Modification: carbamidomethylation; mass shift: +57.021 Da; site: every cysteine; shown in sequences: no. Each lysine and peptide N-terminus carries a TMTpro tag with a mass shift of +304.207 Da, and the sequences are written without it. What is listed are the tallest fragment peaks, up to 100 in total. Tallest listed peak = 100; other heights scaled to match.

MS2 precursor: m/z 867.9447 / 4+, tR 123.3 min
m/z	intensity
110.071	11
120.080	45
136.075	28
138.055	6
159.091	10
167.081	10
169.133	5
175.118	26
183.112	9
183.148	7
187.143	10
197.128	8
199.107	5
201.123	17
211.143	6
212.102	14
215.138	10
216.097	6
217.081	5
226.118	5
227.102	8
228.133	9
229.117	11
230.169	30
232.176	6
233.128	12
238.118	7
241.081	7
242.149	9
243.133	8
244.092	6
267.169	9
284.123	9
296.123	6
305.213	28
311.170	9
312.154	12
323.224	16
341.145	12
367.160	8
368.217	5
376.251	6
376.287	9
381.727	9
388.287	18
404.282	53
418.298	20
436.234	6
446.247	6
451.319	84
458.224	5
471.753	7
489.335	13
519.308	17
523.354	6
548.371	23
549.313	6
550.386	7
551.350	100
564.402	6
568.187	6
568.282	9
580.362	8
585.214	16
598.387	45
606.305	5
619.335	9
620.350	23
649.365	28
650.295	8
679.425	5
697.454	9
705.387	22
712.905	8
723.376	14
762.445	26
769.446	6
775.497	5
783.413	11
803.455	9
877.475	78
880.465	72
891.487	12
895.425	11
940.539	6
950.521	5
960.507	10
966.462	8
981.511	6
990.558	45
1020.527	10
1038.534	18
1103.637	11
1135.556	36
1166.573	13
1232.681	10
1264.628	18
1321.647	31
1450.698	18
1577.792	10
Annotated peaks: 175.118: y1 | 549.313: y5 | 620.350: y6 | 783.413: y7 | 880.465: y8 | 981.511: y9 | 1038.534: y10 | 1264.628: y12 | 1321.647: y13 | 1450.698: y14 | 404.282: b1 | 551.350: b2 | 762.445: b4 | 891.487: b5 | 1020.527: b6 | 1135.556: b7 | 1577.792: b11 | 376.287: a1 | 523.354: a2 | 228.133: internal-GGL | 284.123: internal-EGP | 341.145: internal-PNE | 458.224: internal-TDLQ | 585.214: internal-PNEED | 120.080: immonium F | 136.075: immonium Y | 305.213: cleaved tag
Leading candidate: VFPNEEDLTDLQVTIEGPEGTPYAGGLFR - high
Elemental formula: C150[13C]7H239N35[15N]2O51
Monoisotopic mass: 3467.7421 Da
Precursor error: +2.2 ppm
Explained intensity: 41%
Cleavages seen: 17 of 28
Precursor neutral mass: 3467.750 Da
Stretches of unproven order: P3-N4, L8-L11, Q12-I15, P18-E19, G25-F28
Probable second peptide in the scan: ALCLDLLELNTTNEVFK/3 at m/z 867.82, with 451.319: y1 | 489.335: b2 | 598.387: y2 | 649.365: b3 | 697.454: y3 | 877.475: b5 | 940.539: y5 | 990.558: b6 | 1103.637: b7 | 1232.681: b8

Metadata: The sample material stems from Mus musculus. Sample details: material: chondrocytes; extract: total protein (unenriched); fraction: 11. Proteolysis was carried out with trypsin. These spectra were measured on Orbitrap Fusion Lumos.